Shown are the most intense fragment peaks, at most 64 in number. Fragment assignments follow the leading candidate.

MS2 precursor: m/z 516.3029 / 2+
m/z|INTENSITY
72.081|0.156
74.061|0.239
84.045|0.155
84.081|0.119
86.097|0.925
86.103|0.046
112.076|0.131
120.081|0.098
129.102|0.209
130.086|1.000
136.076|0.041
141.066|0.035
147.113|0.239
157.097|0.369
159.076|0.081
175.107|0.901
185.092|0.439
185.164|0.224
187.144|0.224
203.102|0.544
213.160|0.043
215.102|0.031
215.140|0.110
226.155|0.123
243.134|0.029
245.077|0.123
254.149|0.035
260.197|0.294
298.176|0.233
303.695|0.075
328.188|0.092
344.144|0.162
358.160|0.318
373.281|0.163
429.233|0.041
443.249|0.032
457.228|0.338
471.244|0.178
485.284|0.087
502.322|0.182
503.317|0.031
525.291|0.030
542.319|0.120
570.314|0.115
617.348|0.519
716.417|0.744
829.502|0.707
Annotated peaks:
147.113,y1
260.197,y2
373.281,y3
502.322,y4
617.348,y5
716.417,y6
829.502,y7
203.102,b2
129.102,y1-H2O
130.086,y1-NH3
185.092,b2-H2O
298.176,b3-H2O
74.061,a1
175.107,a2
185.164,int. LV-CO
187.144,int. TL-CO
213.160,int. LV
215.102,int. VD
215.140,int. TL
243.134,int. EL
245.077,int. DE
328.188,int. LVD
344.144,int. VDE
358.160,int. DEL
429.233,int. TLVD
457.228,int. LVDE
471.244,int. DELL
72.081,Imm-V
84.045,Imm-E-H2O
84.081,Imm-K-NH3
86.097,Imm-L/I
Peptide: TTLVDELLK
Conf.: 99%
Modifications: none
Elemental formula: C46H82N10O16
Calculated mass: 1030.5910 Da
Error: +0.2 ppm
Backbone bonds with an ion: 7 of 8
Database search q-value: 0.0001
Protein match: Large ribosomal subunit assembly factor BipA (typA, A0AAX1JZJ9)
Position in protein: 22-30
Observed mass: 1030.591 Da

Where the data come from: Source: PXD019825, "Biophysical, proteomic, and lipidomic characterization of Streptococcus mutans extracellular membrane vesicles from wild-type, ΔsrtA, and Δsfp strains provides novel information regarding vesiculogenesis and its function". Organism(s): Streptococcus mutans serotype C. Streptococcus mutans wild type and deletion mutants of sortase A and the 4'-phosphopantetheinyl transferase Sfp were compared. These runs are the proteomes of cytoplasmic membrane preparations from each strain. The design tests how the gene deletions change the membrane proteome. Sample conditions: material: cytoplasmic membrane; medium: Terleckyj defined medium; genotype: sfp deletion. Digestion of the proteins employed trypsin. Acquisition instrument: Q Exactive HF.